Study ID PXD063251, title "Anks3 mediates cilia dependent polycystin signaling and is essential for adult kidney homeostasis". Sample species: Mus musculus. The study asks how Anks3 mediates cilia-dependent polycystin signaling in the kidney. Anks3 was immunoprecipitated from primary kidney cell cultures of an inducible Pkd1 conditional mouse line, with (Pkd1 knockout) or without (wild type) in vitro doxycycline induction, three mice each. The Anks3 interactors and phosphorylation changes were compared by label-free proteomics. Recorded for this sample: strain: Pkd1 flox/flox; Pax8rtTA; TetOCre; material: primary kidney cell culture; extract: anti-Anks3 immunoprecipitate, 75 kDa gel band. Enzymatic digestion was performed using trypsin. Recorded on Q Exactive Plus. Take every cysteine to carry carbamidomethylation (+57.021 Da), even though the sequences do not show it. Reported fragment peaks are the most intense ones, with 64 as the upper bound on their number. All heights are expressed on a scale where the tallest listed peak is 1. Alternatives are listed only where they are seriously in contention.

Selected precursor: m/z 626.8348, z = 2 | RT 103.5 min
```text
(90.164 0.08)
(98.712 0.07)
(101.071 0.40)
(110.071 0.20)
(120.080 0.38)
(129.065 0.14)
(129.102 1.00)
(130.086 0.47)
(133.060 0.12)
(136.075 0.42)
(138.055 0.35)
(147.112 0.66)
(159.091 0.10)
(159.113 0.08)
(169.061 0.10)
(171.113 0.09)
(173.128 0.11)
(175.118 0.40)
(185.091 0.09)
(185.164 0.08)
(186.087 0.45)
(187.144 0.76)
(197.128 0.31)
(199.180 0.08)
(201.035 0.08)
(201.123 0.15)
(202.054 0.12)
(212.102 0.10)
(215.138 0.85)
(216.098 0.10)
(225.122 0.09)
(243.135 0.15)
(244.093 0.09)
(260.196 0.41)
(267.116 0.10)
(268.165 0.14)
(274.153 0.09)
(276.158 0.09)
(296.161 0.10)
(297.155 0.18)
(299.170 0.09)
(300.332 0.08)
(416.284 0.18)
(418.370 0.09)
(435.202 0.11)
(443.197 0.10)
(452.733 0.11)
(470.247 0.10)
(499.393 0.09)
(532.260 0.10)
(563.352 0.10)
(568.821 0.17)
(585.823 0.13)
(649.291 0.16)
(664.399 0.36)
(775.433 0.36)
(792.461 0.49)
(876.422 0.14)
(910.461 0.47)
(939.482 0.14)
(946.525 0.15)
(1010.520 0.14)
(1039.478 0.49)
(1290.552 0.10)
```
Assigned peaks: 101.071 = immonium Q, 120.080 = immonium F, 129.102 = y1-H2O, 130.086 = y1-NH3, 147.112 = y1, 215.138 = a2, 225.122 = b2-H2O, 243.135 = b2, 260.196 = y2, 296.161 = b3-H2O, 416.284 = y4, 443.197 = b4-H2O, 470.247 = y8^2+, 563.352 = y5, 664.399 = y6, 775.433 = y7-NH3, 792.461 = y7, 939.482 = y8, 946.525 = y9-CH4SO, 1010.520 = y9
Peptide candidates:
* ELAM[+15.9949]QTFGVLK - confident, 99%
Modifications: oxidation on M4
Chemical formula: C56H93N13O17S
Error: +1.4 ppm
Explained intensity: 47%
Bond coverage: 8 of 10
From protein: ATP-dependent RNA helicase DDX18 (Ddx18, Q8K363)
Position in protein: 252-262
Organism: Mus musculus